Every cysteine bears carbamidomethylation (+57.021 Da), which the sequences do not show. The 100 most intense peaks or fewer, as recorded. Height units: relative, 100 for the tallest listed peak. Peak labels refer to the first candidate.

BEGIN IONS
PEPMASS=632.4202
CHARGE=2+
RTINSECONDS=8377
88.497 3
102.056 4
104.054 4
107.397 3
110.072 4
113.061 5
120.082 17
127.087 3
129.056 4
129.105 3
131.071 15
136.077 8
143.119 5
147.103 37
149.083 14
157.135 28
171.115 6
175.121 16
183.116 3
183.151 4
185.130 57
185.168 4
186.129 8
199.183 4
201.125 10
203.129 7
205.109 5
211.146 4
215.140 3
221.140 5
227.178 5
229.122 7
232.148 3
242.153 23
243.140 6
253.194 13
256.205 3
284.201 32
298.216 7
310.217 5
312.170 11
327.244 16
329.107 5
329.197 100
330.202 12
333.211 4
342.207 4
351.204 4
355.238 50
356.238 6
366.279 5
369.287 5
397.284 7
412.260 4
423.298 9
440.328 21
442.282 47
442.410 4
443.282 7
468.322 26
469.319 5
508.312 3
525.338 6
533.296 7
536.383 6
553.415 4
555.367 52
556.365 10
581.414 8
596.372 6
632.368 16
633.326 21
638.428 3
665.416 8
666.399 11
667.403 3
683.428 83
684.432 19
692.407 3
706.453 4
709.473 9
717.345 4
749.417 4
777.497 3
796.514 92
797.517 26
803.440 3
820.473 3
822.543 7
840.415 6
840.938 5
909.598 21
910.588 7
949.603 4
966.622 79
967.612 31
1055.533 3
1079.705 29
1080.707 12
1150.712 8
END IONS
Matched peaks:
175.121 y1
329.197 y3
442.282 y4
555.367 y5
683.428 y6
796.514 y7
909.598 y8
966.622 y9
1079.705 y10
185.130 b2
298.216 b3
355.238 b4
468.322 b5
581.414 b6
709.473 b7
312.170 y3-NH3
666.399 y6-NH3
157.135 a2
327.244 a4
440.328 a5
553.415 a6
143.119 internal LG-CO
171.115 internal LG
183.151 internal LP-CO
199.183 internal LL-CO
211.146 internal LP
227.178 internal LL
242.153 internal LQ
284.201 internal LGL
397.284 internal LGLL
412.260 internal GLLQ
330.202 y3 isotope
356.238 b4 isotope
443.282 y4 isotope
667.403 y6-NH3 isotope
684.432 y6 isotope
797.517 y7 isotope
1080.707 y10 isotope
What it could be:
- LALGLLQLLPGR, 0.99
Modifications: none; Molecular formula: C59H106N16O14; Calculated mass: 1262.8074 Da; Share of listed intensity explained: 69%; Precursor neutral mass: 1262.826 Da; Order taken from the database: L1-A2, P10-G11

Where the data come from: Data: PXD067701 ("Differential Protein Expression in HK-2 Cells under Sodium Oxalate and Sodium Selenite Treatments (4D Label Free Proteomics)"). The sample comes from Homo sapiens. Conditions of this sample: strain: HK-2; material: cells. The digesting enzyme was trypsin. Precursors were fragmented using HCD; instrument: Q Exactive.